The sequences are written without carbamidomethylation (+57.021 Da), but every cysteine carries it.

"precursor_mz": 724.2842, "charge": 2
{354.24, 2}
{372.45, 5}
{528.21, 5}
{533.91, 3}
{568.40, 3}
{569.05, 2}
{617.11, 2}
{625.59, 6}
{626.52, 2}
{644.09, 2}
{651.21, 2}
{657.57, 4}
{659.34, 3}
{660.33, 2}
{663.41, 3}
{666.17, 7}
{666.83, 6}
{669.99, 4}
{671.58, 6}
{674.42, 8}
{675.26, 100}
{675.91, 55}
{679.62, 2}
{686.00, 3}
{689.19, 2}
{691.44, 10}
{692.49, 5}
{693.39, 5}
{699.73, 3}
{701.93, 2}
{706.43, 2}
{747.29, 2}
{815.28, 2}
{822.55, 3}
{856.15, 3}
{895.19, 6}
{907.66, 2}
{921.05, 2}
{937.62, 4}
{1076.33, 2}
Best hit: [+42.0106]-GDS[+79.9663]EDETGYPKK
Probability correct: 0.99
Precursor mass error: -0.9 ppm
Explained intensity: 47%
Cleavages seen: 5 of 11
Ion assignments: 675.26 precursor-H3PO4^2, 895.19 b8-H2O, 372.45 y3, 528.21 b5-H3PO4, 937.62 y8, 533.91 y9^2, 568.40 y10-H3PO4^2, 856.15 b7, 822.55 y7, 1076.33 b9, 815.28 b8-H3PO4

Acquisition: Sample origin: Arabidopsis thaliana. Sample conditions: material: guard cell protoplasts; extract: phosphopeptide enrichment (HAMMOC titania). Protein cleavage by trypsin. Data were collected on LTQ Orbitrap. Low-resolution MS/MS; allow 0.5 m/z on fragment masses.